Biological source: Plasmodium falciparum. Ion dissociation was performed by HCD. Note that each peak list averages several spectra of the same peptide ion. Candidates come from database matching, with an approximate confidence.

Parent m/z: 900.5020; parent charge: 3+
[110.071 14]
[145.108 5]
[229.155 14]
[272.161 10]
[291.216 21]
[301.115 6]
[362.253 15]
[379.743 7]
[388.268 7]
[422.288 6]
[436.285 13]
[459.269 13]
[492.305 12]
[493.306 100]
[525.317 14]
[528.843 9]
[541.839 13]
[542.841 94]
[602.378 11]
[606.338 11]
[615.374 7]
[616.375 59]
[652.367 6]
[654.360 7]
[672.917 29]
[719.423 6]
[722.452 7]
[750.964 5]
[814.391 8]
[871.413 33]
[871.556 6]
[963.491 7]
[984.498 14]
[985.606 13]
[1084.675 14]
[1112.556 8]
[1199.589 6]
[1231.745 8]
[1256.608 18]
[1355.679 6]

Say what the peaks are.
493.306 is b6(2+) | 542.841 is b7(2+) | 616.375 is b8(2+) | 871.413 is y6 | 672.917 is b9(2+) | 291.216 is y1 | 1256.608 is y11 | 362.253 is y2 | 984.498 is y7 | 1084.675 is b7 | 525.317 is y3 | 985.606 is b6 | 436.285 is b5(2+) | 1231.745 is b8 | 814.391 is y5 | 1112.556 is y9 | 379.743 is b4(2+) | 654.360 is y4 | 722.452 is b10(2+) | 871.556 is b5 | 1199.589 is y10 | 1355.679 is y12 | 145.108 is intact tag | 750.964 is b11(2+)

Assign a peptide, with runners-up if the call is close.
[+144.1021]-K[+144.1021]LNNLNVFLVGSGALGC[+57.0215]EYAK[+144.1021] (99%)

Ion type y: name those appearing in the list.
y1, y2, y3, y4, y5, y6, y7, y9, y10, y11 and y12.

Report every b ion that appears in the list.
b4, b5, b6, b7, b8, b9, b10 and b11.

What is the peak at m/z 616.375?
For m/z 616.375, the assignment is b8(2+): the first 8 residues (KLNNLNVF), charge 2+.